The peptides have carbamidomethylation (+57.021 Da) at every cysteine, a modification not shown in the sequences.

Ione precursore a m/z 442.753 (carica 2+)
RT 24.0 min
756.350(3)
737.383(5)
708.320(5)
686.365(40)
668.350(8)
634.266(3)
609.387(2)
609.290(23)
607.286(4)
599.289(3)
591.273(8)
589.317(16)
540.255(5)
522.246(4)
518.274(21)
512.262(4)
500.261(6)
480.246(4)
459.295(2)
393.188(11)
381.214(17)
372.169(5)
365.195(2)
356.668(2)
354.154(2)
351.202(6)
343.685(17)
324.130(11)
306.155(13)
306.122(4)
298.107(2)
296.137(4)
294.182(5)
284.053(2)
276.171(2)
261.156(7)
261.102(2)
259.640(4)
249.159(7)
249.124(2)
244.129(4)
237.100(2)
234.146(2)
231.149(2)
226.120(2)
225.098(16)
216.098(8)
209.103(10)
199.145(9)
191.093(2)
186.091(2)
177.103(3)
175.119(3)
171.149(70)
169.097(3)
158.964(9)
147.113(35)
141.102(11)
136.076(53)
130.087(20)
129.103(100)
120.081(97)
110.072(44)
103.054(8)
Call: VVPAHSFK (confidence 99%)
Modified residues: none; Theoretical neutral mass: 883.4916 Da; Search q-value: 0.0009; Residues the ladder does not order: none
Labelled peaks:
mz,ion
110.072,imm. H
120.081,imm. F
129.103,y1-H2O
130.087,y1-NH3
141.102,int. PA-CO
147.113,y1
169.097,int. PA
171.149,a2
199.145,b2
209.103,int. AH
225.098,int. HS
259.640,y4 2+
294.182,y2
296.137,int. AHS
306.155,int. PAH
343.685,y6 2+
354.154,int. HSF-H2O
372.169,int. HSF
381.214,y3
393.188,int. PAHS
500.261,y4-H2O
518.274,y4
540.255,int. PAHSF
589.317,y5
668.350,y6-H2O
686.365,y6
Another precursor seems to contribute: FKEEGFK, 2+, precursor 442.73. Ions: b2 276.171, y3 351.202, y4 480.246, y5 609.290, y6 737.383

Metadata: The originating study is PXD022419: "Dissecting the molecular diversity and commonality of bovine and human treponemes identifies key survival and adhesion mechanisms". Conditions of this sample: organism: Treponema pedis; material: cell pellet. The digest was prepared with trypsin. Recorded on Q Exactive.